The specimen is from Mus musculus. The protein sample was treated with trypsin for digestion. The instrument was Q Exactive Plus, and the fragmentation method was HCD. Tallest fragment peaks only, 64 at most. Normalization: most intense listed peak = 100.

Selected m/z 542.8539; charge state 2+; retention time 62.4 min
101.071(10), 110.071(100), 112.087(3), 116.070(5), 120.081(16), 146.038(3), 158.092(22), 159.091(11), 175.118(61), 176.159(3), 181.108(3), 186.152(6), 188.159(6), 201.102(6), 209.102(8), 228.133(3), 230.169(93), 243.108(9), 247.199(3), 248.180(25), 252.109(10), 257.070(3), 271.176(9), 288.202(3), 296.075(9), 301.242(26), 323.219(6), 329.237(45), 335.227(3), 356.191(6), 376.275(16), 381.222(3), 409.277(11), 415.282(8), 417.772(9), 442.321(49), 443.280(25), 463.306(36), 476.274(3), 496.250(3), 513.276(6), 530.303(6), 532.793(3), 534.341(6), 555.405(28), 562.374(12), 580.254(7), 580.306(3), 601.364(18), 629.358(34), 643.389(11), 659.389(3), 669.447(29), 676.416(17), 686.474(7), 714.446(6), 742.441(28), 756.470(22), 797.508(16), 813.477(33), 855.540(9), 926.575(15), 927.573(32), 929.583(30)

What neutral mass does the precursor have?
1083.693 Da, calculated as (m/z − 1.00728) × 2.

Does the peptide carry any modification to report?
Reportable modification: yes; a TMT 6/10/11-plex tag on the N-terminus.

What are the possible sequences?
[+229.1629]-VLLNQLR, almost certain, 99%

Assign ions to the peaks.
175.118 y1 +R, 288.202 y2 +L, 530.303 y4 +NQ, 643.389 y5 +L, 756.470 y6 +L, 329.237 b1 +[+229.1629]-V, 442.321 b2 +L, 555.405 b3 +L, 669.447 b4 +N, 797.508 b5 +Q, 158.092 y1-NH3, 271.176 y2-NH3, 513.276 y4-NH3, 301.242 a1, 534.341 parent-NH3 2+, 356.191 int(LNQ), 101.071 imm Q, 112.087 imm R-NH3, 230.169 whole tag

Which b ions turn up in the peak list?
b1, b2, b3, b4 and b5.